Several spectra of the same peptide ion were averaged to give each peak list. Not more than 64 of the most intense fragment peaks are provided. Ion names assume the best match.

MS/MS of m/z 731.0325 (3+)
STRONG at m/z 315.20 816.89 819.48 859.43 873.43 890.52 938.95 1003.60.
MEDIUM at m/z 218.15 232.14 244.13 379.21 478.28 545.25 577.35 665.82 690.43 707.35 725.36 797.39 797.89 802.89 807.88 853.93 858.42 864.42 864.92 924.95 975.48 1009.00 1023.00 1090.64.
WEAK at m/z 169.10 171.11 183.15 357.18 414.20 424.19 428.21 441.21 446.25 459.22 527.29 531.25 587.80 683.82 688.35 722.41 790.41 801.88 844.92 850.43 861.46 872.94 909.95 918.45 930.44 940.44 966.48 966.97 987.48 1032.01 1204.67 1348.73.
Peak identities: 218.15 is y2 | 315.20 is y3 | 446.25 is y4 | 790.41 is y8 | 861.46 is y9 | 918.45 is y17++ | 975.48 is y18++ | 1032.01 is y19++ | 688.35 is y19+++ | 707.35 is y20+++ | 909.95 is y17-NH3++ | 966.48 is y18-H2O++ | 966.97 is y18-NH3++ | 1023.00 is y19-H2O++ | 725.36 is precursor-NH3+++
Candidate peptides:
- AGLNEINLPELQAGSSIMPAK + a potassium ion in place of a proton (+37.956 Da) (site open) | 0.90
Source protein: Aspartate ammonia-lyase (aspA, P0AC38)
Taxon: Escherichia coli

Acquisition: Species sampled: Escherichia coli. Dissociation method: HCD.